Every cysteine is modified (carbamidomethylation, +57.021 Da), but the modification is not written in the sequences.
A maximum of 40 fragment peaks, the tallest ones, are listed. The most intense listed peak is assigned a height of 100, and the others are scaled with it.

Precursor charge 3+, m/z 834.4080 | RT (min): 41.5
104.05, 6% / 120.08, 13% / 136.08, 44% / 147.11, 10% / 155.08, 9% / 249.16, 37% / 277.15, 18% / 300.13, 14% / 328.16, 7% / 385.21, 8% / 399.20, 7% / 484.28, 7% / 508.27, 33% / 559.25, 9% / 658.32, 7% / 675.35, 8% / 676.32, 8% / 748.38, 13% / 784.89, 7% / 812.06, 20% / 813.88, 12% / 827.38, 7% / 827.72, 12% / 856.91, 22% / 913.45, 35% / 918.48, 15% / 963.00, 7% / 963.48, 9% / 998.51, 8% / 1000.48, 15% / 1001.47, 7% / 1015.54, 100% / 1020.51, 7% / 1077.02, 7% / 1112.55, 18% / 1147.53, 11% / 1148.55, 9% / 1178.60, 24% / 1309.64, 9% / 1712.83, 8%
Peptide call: LYANNVLSGGTTMYPGIADRMQK isolated at M+1
Probability correct: 85%
Modifications: none; Molecular formula: C108H174N30O34S2; Monoisotopic mass: 2499.2250 Da; Bonds covered: 10 of 22; Measured neutral mass: 2500.202 Da (M+1 peak)
Annotated peaks: y9+ = 1015.54 | Imm-Y = 136.08 | a2+ = 249.16 | y17++ = 913.45 | y9++ = 508.27 | y10+ = 1178.60 | y16++ = 856.91 | y21++ = 1112.55 | b2+ = 277.15 | y8+ = 918.48 | ANN internal = 300.13 | y6+ = 748.38 | y1+ = 147.11 | b5-NH3+ = 559.25 | PG internal = 155.08 | y11+ = 1309.64 | y16+ = 1712.83 | y9-NH3+ = 998.51 | b6+ = 675.35 | ANNV internal = 399.20 | y20++ = 1077.02 | NNV internal = 328.16 | b6-NH3+ = 658.32 | Imm-M = 104.05

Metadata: Organism of origin: Homo sapiens. Which fragmentation method? HCD.